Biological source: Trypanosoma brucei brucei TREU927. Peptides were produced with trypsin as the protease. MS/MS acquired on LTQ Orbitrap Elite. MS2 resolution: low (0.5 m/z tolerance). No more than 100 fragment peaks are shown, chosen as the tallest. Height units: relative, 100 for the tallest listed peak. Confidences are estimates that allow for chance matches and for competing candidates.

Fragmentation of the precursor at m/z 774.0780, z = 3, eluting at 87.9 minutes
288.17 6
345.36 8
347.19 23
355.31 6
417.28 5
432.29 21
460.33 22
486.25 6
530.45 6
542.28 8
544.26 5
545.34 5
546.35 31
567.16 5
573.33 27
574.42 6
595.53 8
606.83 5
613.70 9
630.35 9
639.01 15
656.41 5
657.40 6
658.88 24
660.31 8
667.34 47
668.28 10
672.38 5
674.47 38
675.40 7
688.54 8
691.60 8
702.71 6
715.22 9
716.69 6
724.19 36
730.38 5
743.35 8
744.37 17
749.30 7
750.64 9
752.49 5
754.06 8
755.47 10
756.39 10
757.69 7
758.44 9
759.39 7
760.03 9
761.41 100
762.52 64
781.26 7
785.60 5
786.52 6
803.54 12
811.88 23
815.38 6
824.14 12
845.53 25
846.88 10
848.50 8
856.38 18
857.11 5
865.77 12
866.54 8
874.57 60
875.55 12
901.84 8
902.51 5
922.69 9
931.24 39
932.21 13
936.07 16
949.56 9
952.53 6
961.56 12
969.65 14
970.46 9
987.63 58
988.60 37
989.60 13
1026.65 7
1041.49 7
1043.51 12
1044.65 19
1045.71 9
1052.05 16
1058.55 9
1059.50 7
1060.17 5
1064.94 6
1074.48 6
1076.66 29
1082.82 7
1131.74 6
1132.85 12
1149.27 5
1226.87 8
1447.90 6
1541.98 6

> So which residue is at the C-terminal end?
Arginine, written R.

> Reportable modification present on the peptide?
No.

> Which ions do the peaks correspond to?
288.17,y2 +LR
345.36,y3 +G
432.29,y4 +S
546.35,y5 +N
761.41,y7 +SQ
961.56,y9 +SI
1076.66,y10 +D
595.53,y11++ +L
639.01,y12++ +S
667.34,y13++ +G
931.24,y18++
1052.05,y20++ +QI
347.19,b3 +AFQ
460.33,b4 +I
573.33,b5 +L
803.54,b7 +TE
1044.65,b10 +ALG
1131.74,b11 +S
743.35,y7-H2O
1058.55,y10-H2O
750.64,y15-H2O++
786.52,b7-NH3
969.65,b9-H2O
1026.65,b10-H2O
1541.98,b15-H2O
936.07,b18-H2O++
674.47,y6 or b6
724.19,y14++ or b14++
824.14,y16++ or b16++
874.57,y8 or b8
987.63,b9 or y19++
574.42,b5 isotope
762.52,y7 isotope
970.46,b9-H2O isotope
1045.71,b10 isotope
1059.50,y10-H2O isotope

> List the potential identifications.
AFQILTEALGSLDSISQNSGLR (confidence 0.99)

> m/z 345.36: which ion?
The m/z 345.36 peak is y3, meaning the last 3 residues (GLR), charge 1+.

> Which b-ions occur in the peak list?
b3, b4, b5, b7, b10 and b11.